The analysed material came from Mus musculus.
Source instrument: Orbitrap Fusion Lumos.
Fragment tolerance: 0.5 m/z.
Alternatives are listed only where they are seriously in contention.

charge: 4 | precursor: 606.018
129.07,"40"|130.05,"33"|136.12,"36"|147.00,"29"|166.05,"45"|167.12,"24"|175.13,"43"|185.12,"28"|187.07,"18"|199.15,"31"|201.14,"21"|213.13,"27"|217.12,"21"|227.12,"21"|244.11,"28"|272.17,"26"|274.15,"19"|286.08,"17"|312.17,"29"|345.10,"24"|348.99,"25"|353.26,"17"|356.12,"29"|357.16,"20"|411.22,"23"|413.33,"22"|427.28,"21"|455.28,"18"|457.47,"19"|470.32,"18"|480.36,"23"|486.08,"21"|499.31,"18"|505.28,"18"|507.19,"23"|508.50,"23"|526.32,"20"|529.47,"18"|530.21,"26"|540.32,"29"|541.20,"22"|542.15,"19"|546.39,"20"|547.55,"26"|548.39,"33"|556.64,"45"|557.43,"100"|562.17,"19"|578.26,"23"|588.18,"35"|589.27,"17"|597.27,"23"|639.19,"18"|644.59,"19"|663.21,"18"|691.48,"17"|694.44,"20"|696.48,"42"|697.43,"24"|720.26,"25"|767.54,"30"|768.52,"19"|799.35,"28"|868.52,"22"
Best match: SEQPEEVLSS(+79.97)EEETAGVEHVR
Match confidence: low, 60%
Alternatives: SEQPEEVLS(+79.97)SEEETAGVEHVR (low, 40%)
Source protein: Receptor-type tyrosine-protein phosphatase N2 (Ptprn2, P80560)
Position in protein: 414-434
Taxon: Mus musculus
Precursor neutral mass: 2420.043 Da
Fragment matches (first sequence):
129.07,"40" (unassigned)|130.05,"33" (unassigned)|136.12,"36" (unassigned)|147.00,"29" (unassigned)|166.05,"45" (unassigned)|167.12,"24" (unassigned)|175.13,"43" (y1)|185.12,"28" (unassigned)|187.07,"18" (unassigned)|199.15,"31" (b2-H2O)|201.14,"21" (unassigned)|213.13,"27" (unassigned)|217.12,"21" (b2)|227.12,"21" (unassigned)|244.11,"28" (unassigned)|272.17,"26" (unassigned)|274.15,"19" (y2)|286.08,"17" (unassigned)|312.17,"29" (unassigned)|345.10,"24" (b3)|348.99,"25" (unassigned)|353.26,"17" (unassigned)|356.12,"29" (unassigned)|357.16,"20" (unassigned)|411.22,"23" (y3)|413.33,"22" (unassigned)|427.28,"21" (unassigned)|455.28,"18" (unassigned)|457.47,"19" (unassigned)|470.32,"18" (unassigned)|480.36,"23" (unassigned)|486.08,"21" (unassigned)|499.31,"18" (y9²⁺)|505.28,"18" (unassigned)|507.19,"23" (unassigned)|508.50,"23" (unassigned)|526.32,"20" (unassigned)|529.47,"18" (unassigned)|530.21,"26" (unassigned)|540.32,"29" (y4)|541.20,"22" (unassigned)|542.15,"19" (unassigned)|546.39,"20" (unassigned)|547.55,"26" (unassigned)|548.39,"33" (unassigned)|556.64,"45" (unassigned)|557.43,"100" (unassigned)|562.17,"19" (unassigned)|578.26,"23" (unassigned)|588.18,"35" (unassigned)|589.27,"17" (unassigned)|597.27,"23" (unassigned)|639.19,"18" (unassigned)|644.59,"19" (unassigned)|663.21,"18" (unassigned)|691.48,"17" (unassigned)|694.44,"20" (unassigned)|696.48,"42" (y6)|697.43,"24" (y6 M+1)|720.26,"25" (unassigned)|767.54,"30" (y7)|768.52,"19" (y7 M+1)|799.35,"28" (b7)|868.52,"22" (y8)